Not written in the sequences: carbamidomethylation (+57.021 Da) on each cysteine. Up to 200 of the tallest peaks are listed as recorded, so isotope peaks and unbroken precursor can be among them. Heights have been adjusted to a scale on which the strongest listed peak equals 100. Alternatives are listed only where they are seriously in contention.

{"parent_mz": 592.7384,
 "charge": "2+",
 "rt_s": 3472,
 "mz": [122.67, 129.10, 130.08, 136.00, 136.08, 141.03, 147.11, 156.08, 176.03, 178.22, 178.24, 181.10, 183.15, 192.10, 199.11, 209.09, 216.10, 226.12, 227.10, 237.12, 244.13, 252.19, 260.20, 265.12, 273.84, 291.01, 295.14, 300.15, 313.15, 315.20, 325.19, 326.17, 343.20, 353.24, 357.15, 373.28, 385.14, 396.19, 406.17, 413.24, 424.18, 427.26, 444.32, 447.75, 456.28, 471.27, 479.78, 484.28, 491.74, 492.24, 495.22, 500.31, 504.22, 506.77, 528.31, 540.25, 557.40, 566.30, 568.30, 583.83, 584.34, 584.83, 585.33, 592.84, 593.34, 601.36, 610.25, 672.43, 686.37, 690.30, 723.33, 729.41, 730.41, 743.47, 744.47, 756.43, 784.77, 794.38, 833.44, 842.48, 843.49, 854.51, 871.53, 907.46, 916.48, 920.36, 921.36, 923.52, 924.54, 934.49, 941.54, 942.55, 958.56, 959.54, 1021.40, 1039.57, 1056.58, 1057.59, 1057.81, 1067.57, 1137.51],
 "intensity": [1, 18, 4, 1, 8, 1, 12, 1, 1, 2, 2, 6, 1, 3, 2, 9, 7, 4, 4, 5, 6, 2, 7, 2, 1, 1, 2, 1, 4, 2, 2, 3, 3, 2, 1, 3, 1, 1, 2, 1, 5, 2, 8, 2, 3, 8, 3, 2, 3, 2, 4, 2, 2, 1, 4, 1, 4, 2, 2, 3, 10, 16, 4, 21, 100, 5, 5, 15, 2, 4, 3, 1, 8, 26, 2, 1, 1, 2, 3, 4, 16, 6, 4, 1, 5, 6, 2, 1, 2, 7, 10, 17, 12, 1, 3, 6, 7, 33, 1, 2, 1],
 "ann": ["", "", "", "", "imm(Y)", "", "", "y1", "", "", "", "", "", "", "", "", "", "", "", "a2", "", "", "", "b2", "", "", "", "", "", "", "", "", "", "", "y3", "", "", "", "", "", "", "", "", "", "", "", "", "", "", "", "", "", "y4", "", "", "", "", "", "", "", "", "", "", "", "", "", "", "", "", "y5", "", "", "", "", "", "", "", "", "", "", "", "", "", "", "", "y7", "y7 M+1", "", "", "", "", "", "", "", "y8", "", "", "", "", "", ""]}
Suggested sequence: YTDDWFNSH
Probability: 0.75
Not ruled out: n/a
Observed mass: 1183.462 Da

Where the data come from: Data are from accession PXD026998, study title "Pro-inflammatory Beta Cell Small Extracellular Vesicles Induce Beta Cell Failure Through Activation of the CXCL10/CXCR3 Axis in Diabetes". Species: Mus musculus. Recorded for this sample: strain: MIN6; material: small extracellular vesicles from beta cells. The proteins underwent trypsin digestion. These are HCD spectra acquired on Orbitrap Fusion Lumos.